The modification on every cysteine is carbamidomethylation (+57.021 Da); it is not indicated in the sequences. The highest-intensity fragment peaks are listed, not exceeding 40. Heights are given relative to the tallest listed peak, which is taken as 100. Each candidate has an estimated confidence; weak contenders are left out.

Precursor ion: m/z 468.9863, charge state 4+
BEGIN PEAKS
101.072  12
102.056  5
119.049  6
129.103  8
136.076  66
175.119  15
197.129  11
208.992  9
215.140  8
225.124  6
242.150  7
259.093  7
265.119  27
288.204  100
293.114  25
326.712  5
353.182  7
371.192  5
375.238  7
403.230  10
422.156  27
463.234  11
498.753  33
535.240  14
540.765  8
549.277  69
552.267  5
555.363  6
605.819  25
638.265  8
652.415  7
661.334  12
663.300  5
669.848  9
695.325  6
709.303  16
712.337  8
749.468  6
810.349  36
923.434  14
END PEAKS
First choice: YEELQITAGRHGDDLR (confidence 99%)
Molecular formula: C79H125N25O28
Calculated monoisotopic mass: 1871.9126 Da
Error: +1.9 ppm
Intensity explained: 78%
Cleavages seen: 11 of 15
Organism: Homo sapiens
Residues whose order the peaks leave open: Y1-E2, G9-R10, H11-D13
Fragment ions:
101.072: Imm-Q
102.056: Imm-E
136.076: Imm-Y
175.119: y1
197.129: int. IT-H2O
215.140: int. IT
242.150: int. LQ
259.093: int. EE
265.119: a2
288.204: y2
293.114: b2
353.182: int. ELQ-H2O
371.192: int. ELQ
403.230: y3
422.156: b3
463.234: y8^2
498.753: y9^2
535.240: b4
540.765: y10-NH3^2
549.277: y10^2
605.819: y11^2
661.334: y12-NH3^2
663.300: b5
669.848: y12^2
712.337: y6

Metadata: Species: Homo sapiens. Experimental condition: material: stimulated saliva; extract: LysC and trypsin digest; method: nano-LC C18 reversed phase, Q Exactive HF, top12 DDA HCD. Protein cleavage by trypsin. These are HCD spectra.